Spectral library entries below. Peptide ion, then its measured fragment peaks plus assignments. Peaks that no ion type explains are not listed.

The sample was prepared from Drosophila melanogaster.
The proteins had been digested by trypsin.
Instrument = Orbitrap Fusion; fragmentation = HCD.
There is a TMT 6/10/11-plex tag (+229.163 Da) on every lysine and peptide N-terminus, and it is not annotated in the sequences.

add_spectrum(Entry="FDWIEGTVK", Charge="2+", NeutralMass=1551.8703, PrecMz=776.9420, mzs=np.array([120.081, 159.092, 230.170, 274.118, 302.113, 349.243, 376.275, 377.238, 415.197, 475.343, 492.265, 576.391, 615.402, 633.412, 650.349, 678.344, 744.445, 762.455, 763.432, 767.936, 791.428, 875.539, 892.476, 920.470, 977.492, 1043.608, 1050.545, 1060.528, 1061.618, 1078.539, 1149.612, 1158.635, 1159.594, 1176.644, 1177.606]), intensities=np.array([2, 2, 73, 1, 3, 12, 43, 16, 1, 15, 100, 9, 2, 36, 14, 41, 7, 34, 5, 6, 24, 18, 4, 22, 9, 2, 6, 5, 23, 12, 2, 1, 4, 10, 4]), ann=["imm(F)", "imm(W)", "whole tag", "DW-CO internal", "DW internal", "a1", "y1", "b1", "DWI internal", "y2", "b2", "y3", "y4-H2O", "y4", "a3", "b3", "y5-H2O", "y5", "a4", "p-H2O 2+", "b4", "y6", "a5", "b5", "b6", "y7-H2O", "a7", "b7-H2O", "y7", "b7", "a8", "y8-H2O", "b8-H2O", "y8", "b8"])
Probability: 99%

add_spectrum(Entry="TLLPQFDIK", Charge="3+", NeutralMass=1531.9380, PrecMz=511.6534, mzs=np.array([120.081, 198.124, 226.118, 230.170, 235.107, 263.102, 303.222, 331.217, 373.186, 376.275, 416.306, 426.291, 444.301, 480.273, 488.213, 489.359, 529.390, 557.385, 586.376, 604.386, 654.438, 733.444, 751.454, 754.502, 782.497, 862.486, 879.513, 1044.592]), intensities=np.array([19, 4, 17, 10, 2, 2, 2, 16, 1, 42, 8, 3, 57, 3, 4, 40, 11, 100, 2, 33, 2, 1, 24, 4, 14, 8, 2, 2]), ann=["imm(F)", "PQ-CO internal", "PQ internal", "whole tag", "FD-CO internal", "FD internal", "a1", "b1", "PQF internal", "y1", "a2", "b2-H2O", "b2", "y6-NH3 2+", "PQFD internal", "y2", "a3", "b3", "y3-H2O", "y3", "b4", "y4-H2O", "y4", "a5", "b5", "y5-NH3", "y5", "b7"])
Probability: 99%

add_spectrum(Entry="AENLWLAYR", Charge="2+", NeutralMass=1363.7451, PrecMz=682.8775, mzs=np.array([136.076, 158.092, 159.091, 175.119, 230.170, 273.212, 301.207, 321.155, 392.192, 402.255, 409.218, 430.249, 522.302, 544.291, 629.381, 657.376, 708.381, 815.460, 821.466, 843.455, 935.508, 956.539, 1027.575, 1064.550]), intensities=np.array([18, 8, 27, 37, 100, 13, 12, 13, 7, 5, 6, 12, 5, 29, 15, 63, 8, 11, 5, 36, 12, 18, 14, 11]), ann=["imm(Y)", "y1-NH3", "imm(W)", "y1", "whole tag", "a1", "b1", "y2-NH3", "y3-NH3", "a2", "y3", "b2", "y4", "b3", "a4", "b4", "y5", "a5", "y6", "b5", "y7", "b6", "b7", "y8"])
Probability: 99%

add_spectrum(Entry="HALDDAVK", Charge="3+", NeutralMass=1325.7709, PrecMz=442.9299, mzs=np.array([157.134, 159.077, 184.118, 185.129, 187.072, 203.066, 219.637, 229.119, 230.170, 231.061, 276.179, 300.156, 302.098, 333.692, 339.234, 344.145, 359.249, 367.229, 376.276, 382.200, 391.206, 410.272, 426.725, 438.266, 475.345, 523.356, 546.382, 551.351, 661.410, 666.379, 758.427, 763.395, 776.437, 781.406, 824.448, 852.443]), intensities=np.array([4, 3, 12, 2, 1, 2, 11, 2, 37, 4, 5, 1, 2, 23, 12, 3, 3, 72, 100, 7, 31, 9, 1, 75, 46, 2, 18, 9, 8, 12, 1, 2, 7, 26, 2, 4]), ann=["AL-CO internal", "DA-CO internal", "b1 2+", "AL internal", "DA internal", "DD-CO internal", "b2 2+", "LD internal", "whole tag", "DD internal", "b3 2+", "ALD internal", "DDA internal", "b4 2+", "a1", "LDD internal", "y1-NH3", "b1", "y1", "b5-H2O 2+", "b5 2+", "a2", "b6 2+", "b2", "y2", "a3", "y3", "b3", "y4", "b4", "y5-H2O", "b5-H2O", "y5", "b5", "a6", "b6"])
Probability: 99%

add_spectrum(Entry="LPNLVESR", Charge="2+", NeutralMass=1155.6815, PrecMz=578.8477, mzs=np.array([158.092, 175.119, 212.103, 229.118, 230.170, 244.140, 245.124, 262.151, 315.259, 325.187, 343.254, 374.167, 391.193, 407.724, 424.255, 440.307, 473.235, 490.262, 526.355, 553.298, 554.350, 569.843, 603.346, 639.439, 667.434, 700.362, 717.389, 738.508, 766.502, 796.431, 797.414, 814.442, 867.550, 895.545]), intensities=np.array([8, 19, 11, 1, 80, 2, 8, 55, 42, 17, 54, 2, 4, 1, 7, 1, 1, 4, 1, 5, 24, 6, 4, 10, 31, 3, 5, 3, 15, 4, 7, 100, 3, 19]), ann=["y1-NH3", "y1", "PN internal", "VE internal", "whole tag", "y2-H2O", "y2-NH3", "y2", "a1", "PNL internal", "b1", "y3-NH3", "y3", "y7 2+", "PNLV internal", "b2", "y4-NH3", "y4", "a3", "PNLVE internal", "b3", "p-H2O 2+", "y5", "a4", "b4", "y6-NH3", "y6", "a5", "b5", "y7-H2O", "y7-NH3", "y7", "a6", "b6"])
Probability: 99%

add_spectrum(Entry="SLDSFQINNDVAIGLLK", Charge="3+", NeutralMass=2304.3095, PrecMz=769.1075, mzs=np.array([120.081, 228.134, 229.093, 230.076, 230.170, 329.145, 344.119, 376.275, 430.285, 457.202, 489.358, 545.312, 602.442, 614.334, 632.344, 659.464, 751.418, 761.401, 772.548, 779.413, 843.584, 879.475, 889.459, 907.471, 942.654, 1020.554, 1040.653, 1134.597, 1363.664]), intensities=np.array([23, 9, 10, 10, 42, 6, 18, 74, 6, 8, 50, 33, 23, 11, 43, 100, 10, 8, 37, 47, 37, 13, 5, 100, 6, 38, 5, 9, 10]), ann=["imm(F)", "IN internal", "NN internal", "ND internal", "whole tag", "NDV internal", "NND internal", "y1", "b2", "INND internal", "y2", "b3", "y3", "b4-H2O", "b4", "y4", "a5", "b5-H2O", "y5", "b5", "y6", "a6", "b6-H2O", "b6", "y7", "b7", "y8-NH3", "b8", "b10"])
Probability: 99%